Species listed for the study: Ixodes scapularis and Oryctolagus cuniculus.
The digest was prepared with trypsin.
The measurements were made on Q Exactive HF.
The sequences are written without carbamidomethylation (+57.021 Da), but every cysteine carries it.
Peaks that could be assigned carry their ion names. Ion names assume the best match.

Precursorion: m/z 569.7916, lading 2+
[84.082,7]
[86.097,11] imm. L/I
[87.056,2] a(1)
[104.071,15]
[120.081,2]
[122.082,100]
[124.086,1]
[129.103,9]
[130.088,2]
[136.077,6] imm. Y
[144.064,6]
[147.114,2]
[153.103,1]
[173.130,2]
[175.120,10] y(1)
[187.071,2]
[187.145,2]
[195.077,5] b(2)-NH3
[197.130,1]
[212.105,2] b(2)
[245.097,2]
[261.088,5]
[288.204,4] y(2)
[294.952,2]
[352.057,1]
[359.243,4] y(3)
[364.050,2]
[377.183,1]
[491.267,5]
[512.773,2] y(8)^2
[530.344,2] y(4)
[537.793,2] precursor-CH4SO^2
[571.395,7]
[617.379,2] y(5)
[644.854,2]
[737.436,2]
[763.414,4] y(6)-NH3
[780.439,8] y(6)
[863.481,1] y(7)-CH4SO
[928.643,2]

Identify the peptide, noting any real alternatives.
1. NPM(ox)YSK(carb)ALR (90%)

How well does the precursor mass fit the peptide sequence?
The calculated m/z comes out at 569.7873, for an error of +7.5 ppm.

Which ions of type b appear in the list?
b2.

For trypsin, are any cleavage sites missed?
No missed sites.